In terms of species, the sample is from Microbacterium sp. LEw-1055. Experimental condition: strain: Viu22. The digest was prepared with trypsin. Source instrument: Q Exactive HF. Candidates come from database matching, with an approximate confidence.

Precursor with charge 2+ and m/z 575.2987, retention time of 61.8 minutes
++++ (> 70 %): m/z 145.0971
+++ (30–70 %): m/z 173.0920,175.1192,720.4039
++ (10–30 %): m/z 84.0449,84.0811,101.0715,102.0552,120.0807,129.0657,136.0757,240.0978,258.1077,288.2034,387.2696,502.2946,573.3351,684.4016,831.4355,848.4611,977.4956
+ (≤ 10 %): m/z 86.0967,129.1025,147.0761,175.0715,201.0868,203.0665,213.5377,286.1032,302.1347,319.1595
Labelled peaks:
175.1192 y1
288.2034 y2
387.2696 y3
502.2946 y4
573.3351 y5
720.4039 y6
848.4611 y7
977.4956 y8
173.0920 b2
302.1347 b3
831.4355 y7-17
145.0971 a2
201.0868 int(AE)
240.0978 int(EQ-18)
258.1077 int(EQ)
84.0449 Imm-E-18
86.0967 Imm-L/I
101.0715 Imm-Q
102.0552 Imm-E
120.0807 Imm-F
Top candidate: TAEQFADVIR
Assignment confidence: 99%
Not ruled out: none in contention
Modified residues: none; Share of listed intensity explained: 85%; Bond coverage: 8 of 9; Neutral mass: 1148.583 Da